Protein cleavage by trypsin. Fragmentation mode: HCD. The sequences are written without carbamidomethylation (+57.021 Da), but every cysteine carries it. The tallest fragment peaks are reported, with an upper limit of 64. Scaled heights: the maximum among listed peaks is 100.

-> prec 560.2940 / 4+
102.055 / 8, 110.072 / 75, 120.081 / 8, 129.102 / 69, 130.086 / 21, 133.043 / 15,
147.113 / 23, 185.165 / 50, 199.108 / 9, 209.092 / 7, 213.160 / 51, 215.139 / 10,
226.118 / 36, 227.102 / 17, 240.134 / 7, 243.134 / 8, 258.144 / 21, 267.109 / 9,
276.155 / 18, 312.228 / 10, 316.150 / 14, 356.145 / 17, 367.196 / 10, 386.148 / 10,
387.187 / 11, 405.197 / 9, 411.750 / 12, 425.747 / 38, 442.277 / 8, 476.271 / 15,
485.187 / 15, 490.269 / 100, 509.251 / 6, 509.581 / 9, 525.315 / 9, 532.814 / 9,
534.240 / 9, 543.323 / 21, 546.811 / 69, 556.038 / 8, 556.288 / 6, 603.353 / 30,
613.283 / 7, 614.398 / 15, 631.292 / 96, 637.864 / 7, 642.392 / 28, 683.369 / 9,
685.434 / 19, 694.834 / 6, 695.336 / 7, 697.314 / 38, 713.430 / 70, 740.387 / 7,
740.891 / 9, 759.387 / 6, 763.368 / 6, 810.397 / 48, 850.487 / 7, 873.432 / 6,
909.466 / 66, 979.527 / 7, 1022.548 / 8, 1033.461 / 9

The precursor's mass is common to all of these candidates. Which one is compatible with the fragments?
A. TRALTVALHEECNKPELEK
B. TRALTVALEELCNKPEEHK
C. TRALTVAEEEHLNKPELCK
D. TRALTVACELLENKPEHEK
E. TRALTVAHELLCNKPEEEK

Answer: E (TRALTVAHELLCNKPEEEK). Number of matched b and y ions: 9 for A, 7 for B, 7 for C, 8 for D and 24 for E.

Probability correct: 0.99
Marked peaks:
y1: 147.113
y2: 276.155
y3: 405.197
y4: 534.240
y5: 631.292
y5²⁺: 316.150
y6: 759.387
y7: 873.432
y8: 1033.461
y11²⁺: 694.834
y12²⁺: 763.368
y12³⁺: 509.251
b4: 442.277
b5: 543.323
b6: 642.392
b7: 713.430
b8: 850.487
b8²⁺: 425.747
b9: 979.527
b9²⁺: 490.269
b10²⁺: 546.811
b11²⁺: 603.353
b12²⁺: 683.369
b13²⁺: 740.387
y1-H2O: 129.102
y1-NH3: 130.086
y2-H2O: 258.144
y3-H2O: 387.187
y5-H2O: 613.283
b5-H2O: 525.315
a6: 614.398
a7: 685.434
precursor-NH3⁴⁺: 556.038
PE-CO internal: 199.108
PE-H2O internal: 209.092
LT internal: 215.139
PE internal: 227.102
EL internal: 243.134
HE internal: 267.109
PEE internal: 356.145
PEEE internal: 485.187
imm. E: 102.055
imm. H: 110.072
imm. C(cam): 133.043
y12³⁺ M+1: 509.581
precursor-NH3⁴⁺ M+1: 556.288
y11²⁺ M+1: 695.336
b13²⁺ M+1: 740.891